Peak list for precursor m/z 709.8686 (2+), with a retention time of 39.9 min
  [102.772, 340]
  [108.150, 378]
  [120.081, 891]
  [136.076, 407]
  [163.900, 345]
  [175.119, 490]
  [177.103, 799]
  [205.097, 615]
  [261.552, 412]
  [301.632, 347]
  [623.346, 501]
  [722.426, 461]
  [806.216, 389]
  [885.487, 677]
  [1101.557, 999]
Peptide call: GFISEYVSIFTR (secure)
Modifications: none
Formula: C67H99N15O19
Calculated mass: 1417.7242 Da
Precursor mass error: -1.1 ppm
Intensity explained: 73%
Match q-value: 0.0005
From protein: Proteasome alpha-type subunits domain-containing protein (H312_00307, A0A059F5L1)
Organism: Anncaliia algerae
Observed mass: 1417.723 Da
Stretches of unproven order: G1-F2, S4-E5, S8-T11
Fragment matches: immonium F = 120.081; immonium Y = 136.076; y1 = 175.119; a2 = 177.103; b2 = 205.097; y5 = 623.346; y6 = 722.426; y7 = 885.487; y9 = 1101.557

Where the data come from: The sample originates from Anncaliia algerae. Spores germinated 2 h at 20 °C; polar tubes sonicated and purified by centrifugation; proteins extracted (total SDS/DTT, SDS, or sequential SDS then DTT), trypsin digested; nano-LC C18, Q Exactive HF-X, data-dependent acquisition, Mascot search. Experimental condition: material: purified polar tubes from germinated spores; extract: sequential extract: 2.5% SDS, then 2.5% SDS with 100 mM DTT. The proteins had been digested by trypsin. Fragmentation mode: HCD.